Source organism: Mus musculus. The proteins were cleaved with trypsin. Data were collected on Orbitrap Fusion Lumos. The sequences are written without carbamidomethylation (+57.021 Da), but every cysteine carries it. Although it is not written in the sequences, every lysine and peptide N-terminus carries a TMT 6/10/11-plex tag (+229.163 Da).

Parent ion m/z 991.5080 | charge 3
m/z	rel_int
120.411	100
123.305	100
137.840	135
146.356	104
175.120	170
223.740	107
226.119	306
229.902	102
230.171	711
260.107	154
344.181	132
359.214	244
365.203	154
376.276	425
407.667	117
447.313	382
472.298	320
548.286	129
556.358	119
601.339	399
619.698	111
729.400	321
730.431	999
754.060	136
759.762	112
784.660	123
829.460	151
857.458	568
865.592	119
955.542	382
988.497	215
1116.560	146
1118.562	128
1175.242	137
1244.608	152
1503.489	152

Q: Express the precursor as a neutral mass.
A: By the relation M = (m/z − 1.00728) × 3, M is 2971.502 Da.

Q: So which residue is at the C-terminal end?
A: K = lysine.

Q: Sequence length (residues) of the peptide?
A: Length: 22 residues.

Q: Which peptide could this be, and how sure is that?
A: ELEQQMQQILDDTSEPQPGEAK
Reliability: secure, 99%
Alternatives: none close

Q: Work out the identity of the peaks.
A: 376.28 = y_1+, 447.31 = y_2+, 730.43 = y_5+, 955.54 = y_7+, 359.21 = b_1+, 472.30 = b_2+, 601.34 = b_3+, 729.40 = b_4+, 857.46 = b_5+, 988.50 = b_6+, 1116.56 = b_7+, 1244.61 = b_8+, 829.46 = a_5+, 226.12 = int PQ, 260.11 = int QM, 230.17 = tag ion

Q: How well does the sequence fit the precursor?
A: A theoretical m/z of 991.5023 puts the error at +5.8 ppm.

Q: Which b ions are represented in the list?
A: b1, b2, b3, b4, b5, b6, b7 and b8.

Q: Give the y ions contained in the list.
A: y1, y2, y5 and y7.